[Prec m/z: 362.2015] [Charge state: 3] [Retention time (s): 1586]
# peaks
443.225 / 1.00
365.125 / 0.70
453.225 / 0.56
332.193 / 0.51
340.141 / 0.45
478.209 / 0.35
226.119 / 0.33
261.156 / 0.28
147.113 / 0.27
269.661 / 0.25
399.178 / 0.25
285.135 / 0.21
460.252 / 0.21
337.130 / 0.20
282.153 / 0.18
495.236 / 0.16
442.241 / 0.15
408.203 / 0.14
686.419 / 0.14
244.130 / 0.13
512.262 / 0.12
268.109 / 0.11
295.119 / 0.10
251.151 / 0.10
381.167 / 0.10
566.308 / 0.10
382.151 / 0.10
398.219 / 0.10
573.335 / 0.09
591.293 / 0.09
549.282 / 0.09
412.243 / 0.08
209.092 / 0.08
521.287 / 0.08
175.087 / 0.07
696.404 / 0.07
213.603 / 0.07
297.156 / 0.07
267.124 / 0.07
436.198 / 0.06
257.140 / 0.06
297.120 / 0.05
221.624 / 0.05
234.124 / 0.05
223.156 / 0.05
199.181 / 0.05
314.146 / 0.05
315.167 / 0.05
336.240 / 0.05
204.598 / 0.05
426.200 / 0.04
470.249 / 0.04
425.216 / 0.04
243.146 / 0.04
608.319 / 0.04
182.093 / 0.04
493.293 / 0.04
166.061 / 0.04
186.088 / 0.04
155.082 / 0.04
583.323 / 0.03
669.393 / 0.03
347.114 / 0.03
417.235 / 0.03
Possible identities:
  NFHLIQANK, probability 99%
PTMs: none | Molecular formula: C49H77N15O13 | Calculated mass: 1083.5825 Da | Mass error: +0.1 ppm | Matched intensity: 43% | Bonds covered: 7 of 8 | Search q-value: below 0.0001 | Order not shown by the fragments: N1-F2
Marked peaks: 147.113 [y1]; 261.156 [y2]; 332.193 [y3]; 460.252 [y4]; 573.335 [y5]; 686.419 [y6]; 412.243 [y7++]; 399.178 [b3]; 512.262 [b4]; 243.146 [y2-H2O]; 244.130 [y2-NH3]; 315.167 [y3-NH3]; 442.241 [y4-H2O]; 443.225 [y4-NH3]; 669.393 [y6-NH3]; 381.167 [b3-H2O]; 382.151 [b3-NH3]; 495.236 [b4-NH3]; 608.319 [b5-NH3]; 234.124 [a2]; 314.146 [internal QAN]; 398.219 [internal FHL]

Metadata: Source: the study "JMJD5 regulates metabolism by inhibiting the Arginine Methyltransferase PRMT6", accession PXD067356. Species in the dataset: Homo sapiens and Mus musculus. Sample conditions: genotype: JMJD5 catalytically dead mutant. Digested with trypsin. The spectra come from Orbitrap Fusion Lumos, and fragmentation was by HCD.